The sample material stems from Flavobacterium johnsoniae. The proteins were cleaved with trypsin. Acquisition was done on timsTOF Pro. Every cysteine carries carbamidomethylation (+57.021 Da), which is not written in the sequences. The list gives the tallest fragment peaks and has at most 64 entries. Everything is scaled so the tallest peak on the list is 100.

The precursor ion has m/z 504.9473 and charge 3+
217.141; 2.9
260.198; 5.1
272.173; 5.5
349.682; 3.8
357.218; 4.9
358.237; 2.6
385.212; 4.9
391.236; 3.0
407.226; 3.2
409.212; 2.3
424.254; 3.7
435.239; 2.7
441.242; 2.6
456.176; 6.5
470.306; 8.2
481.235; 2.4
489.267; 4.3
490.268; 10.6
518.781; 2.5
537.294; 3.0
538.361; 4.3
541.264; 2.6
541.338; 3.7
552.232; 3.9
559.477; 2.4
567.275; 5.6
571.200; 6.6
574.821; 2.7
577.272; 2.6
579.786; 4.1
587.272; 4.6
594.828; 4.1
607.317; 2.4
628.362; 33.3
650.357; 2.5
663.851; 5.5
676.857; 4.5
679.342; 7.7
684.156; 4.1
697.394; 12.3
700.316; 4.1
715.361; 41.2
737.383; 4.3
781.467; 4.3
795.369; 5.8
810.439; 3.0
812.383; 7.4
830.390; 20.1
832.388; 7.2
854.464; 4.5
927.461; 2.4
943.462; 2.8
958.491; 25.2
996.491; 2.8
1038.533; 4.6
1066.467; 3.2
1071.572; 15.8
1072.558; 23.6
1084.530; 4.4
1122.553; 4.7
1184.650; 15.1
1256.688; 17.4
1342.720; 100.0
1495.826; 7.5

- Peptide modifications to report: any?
  No, none.

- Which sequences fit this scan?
  GLSALLKDPENDIK (99%)

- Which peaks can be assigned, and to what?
  260.20 y2, 357.22 y3-18, 424.25 b5-18, 456.18 int. DPEN, 489.27 y4, 715.36 y6, 812.38 y7-18, 830.39 y7, 958.49 y8, 1071.57 y9, 1184.65 y10, 1342.72 y12

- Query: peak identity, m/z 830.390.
  m/z 830.390 is assigned as y7, that is, the last 7 residues (DPENDIK), charge 1+.

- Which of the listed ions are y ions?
  y2, y4, y6, y7, y8, y9, y10 and y12.